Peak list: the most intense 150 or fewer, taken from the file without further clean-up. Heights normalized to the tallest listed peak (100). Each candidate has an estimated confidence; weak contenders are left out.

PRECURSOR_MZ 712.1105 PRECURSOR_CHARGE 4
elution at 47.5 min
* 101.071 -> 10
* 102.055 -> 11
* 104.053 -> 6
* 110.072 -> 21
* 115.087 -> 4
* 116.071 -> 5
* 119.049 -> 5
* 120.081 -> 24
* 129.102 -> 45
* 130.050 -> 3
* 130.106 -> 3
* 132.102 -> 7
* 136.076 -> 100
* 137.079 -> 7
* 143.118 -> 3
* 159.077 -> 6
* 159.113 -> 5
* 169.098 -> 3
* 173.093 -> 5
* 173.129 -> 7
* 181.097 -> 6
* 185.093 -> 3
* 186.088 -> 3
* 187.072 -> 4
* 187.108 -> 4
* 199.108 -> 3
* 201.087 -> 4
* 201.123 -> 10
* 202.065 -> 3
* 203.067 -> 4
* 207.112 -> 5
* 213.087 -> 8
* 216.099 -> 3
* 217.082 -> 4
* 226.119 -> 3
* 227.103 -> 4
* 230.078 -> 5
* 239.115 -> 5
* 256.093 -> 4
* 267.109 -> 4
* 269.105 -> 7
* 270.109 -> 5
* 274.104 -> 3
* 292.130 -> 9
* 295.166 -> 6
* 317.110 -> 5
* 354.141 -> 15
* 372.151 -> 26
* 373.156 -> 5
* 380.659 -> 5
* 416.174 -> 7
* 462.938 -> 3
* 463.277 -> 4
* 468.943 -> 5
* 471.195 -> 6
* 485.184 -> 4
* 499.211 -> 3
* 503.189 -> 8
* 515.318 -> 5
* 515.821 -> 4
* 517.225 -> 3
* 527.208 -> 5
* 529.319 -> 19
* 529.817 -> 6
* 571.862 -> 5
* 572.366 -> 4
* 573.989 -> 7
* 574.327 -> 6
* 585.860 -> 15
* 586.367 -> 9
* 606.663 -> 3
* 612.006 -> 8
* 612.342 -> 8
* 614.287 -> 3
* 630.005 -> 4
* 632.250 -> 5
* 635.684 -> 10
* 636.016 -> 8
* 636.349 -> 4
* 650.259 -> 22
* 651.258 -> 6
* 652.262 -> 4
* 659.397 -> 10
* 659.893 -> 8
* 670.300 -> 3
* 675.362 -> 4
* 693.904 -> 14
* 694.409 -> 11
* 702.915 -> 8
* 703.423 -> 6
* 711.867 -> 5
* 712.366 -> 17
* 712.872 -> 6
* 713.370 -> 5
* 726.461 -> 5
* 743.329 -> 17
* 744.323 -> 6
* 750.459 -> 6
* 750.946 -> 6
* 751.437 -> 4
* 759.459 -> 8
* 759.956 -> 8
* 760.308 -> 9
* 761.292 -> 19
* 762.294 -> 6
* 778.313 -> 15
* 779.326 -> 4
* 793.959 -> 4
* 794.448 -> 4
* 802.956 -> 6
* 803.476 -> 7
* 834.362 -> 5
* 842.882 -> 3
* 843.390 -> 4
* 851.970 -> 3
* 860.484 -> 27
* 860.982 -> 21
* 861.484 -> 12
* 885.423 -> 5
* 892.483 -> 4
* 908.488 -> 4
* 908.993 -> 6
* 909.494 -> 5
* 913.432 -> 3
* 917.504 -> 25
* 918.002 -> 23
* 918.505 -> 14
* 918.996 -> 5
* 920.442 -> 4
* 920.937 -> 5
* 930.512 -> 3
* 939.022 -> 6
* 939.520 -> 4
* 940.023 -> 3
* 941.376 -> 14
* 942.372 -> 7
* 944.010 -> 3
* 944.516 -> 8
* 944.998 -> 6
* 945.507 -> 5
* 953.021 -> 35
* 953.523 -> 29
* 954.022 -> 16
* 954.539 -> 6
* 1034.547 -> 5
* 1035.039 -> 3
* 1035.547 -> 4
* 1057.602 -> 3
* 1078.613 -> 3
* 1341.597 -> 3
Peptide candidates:
#1 KKRIEAPPHIFSISDNAYQFMHTD (confident, 99%)
Elemental formula: C128H193N35O37S; Precursor error: +3.9 ppm; Bond coverage: 15 of 23; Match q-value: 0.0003; Neutral mass: 2844.413 Da; Stretches of unproven order: R3-A6, P7-H9, H22-D24
Fragment assignments: [(372.151, "y3"), (503.189, "y4"), (650.259, "y5"), (778.313, "y6"), (941.376, "y7"), (471.195, "y7^2"), (129.102, "b2^2"), (726.461, "b6"), (529.319, "b9^2"), (585.860, "b10^2"), (659.397, "b11^2"), (702.915, "b12^2"), (468.943, "b12^3"), (759.459, "b13^2"), (802.956, "b14^2"), (860.484, "b15^2"), (573.989, "b15^3"), (917.504, "b16^2"), (612.006, "b16^3"), (953.021, "b17^2"), (635.684, "b17^3"), (1034.547, "b18^2"), (217.082, "y2-H2O"), (354.141, "y3-H2O"), (485.184, "y4-H2O"), (632.250, "y5-H2O"), (760.308, "y6-H2O"), (761.292, "y6-NH3"), (380.659, "y6-H2O^2"), (693.904, "b12-H2O^2"), (750.459, "b13-H2O^2"), (750.946, "b13-NH3^2"), (793.959, "b14-H2O^2"), (794.448, "b14-NH3^2"), (851.970, "b15-NH3^2"), (908.488, "b16-H2O^2"), (908.993, "b16-NH3^2"), (944.010, "b17-H2O^2"), (944.516, "b17-NH3^2"), (169.098, "internal AP"), (173.093, "internal EA-CO"), (173.129, "internal SI-CO"), (186.088, "internal NA"), (201.087, "internal EA"), (201.123, "internal SI"), (203.067, "internal SD"), (230.078, "internal DN"), (239.115, "internal HT"), (269.105, "internal MH"), (292.130, "internal YQ"), (317.110, "internal SDN"), (416.174, "internal FMH"), (517.225, "internal FMHT"), (101.071, "imm Q"), (102.055, "imm E"), (104.053, "imm M"), (110.072, "imm H"), (120.081, "imm F"), (136.076, "imm Y"), (137.079, "imm Y isotope"), (373.156, "y3 isotope"), (529.817, "b9^2 isotope"), (574.327, "b15^3 isotope"), (612.342, "b16^3 isotope"), (636.016, "b17^3 isotope"), (636.349, "b17^3 2nd isotope"), (651.258, "y5 isotope"), (652.262, "y5 2nd isotope"), (659.893, "b11^2 isotope"), (694.409, "b12-H2O^2 isotope"), (703.423, "b12^2 isotope"), (759.956, "b13^2 isotope"), (762.294, "y6-NH3 isotope"), (860.982, "b15^2 isotope"), (861.484, "b15^2 2nd isotope"), (909.494, "b16-NH3^2 isotope"), (918.002, "b16^2 isotope"), (918.505, "b16^2 2nd isotope"), (942.372, "y7 isotope"), (953.523, "b17^2 isotope"), (954.022, "b17^2 2nd isotope"), (1035.039, "b18^2 isotope"), (1035.547, "b18^2 2nd isotope")]

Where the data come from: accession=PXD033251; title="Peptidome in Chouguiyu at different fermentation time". Sample species: Siniperca chuatsi. Sample conditions: material: fermented fish (Chouguiyu); treatment: spontaneous fermentation; time: 8 days fermentation; extract: peptide extract (0.01 M HCl, ethanol deproteinised). Digestion protocol: none (no protease). These are HCD spectra acquired on Q Exactive HF.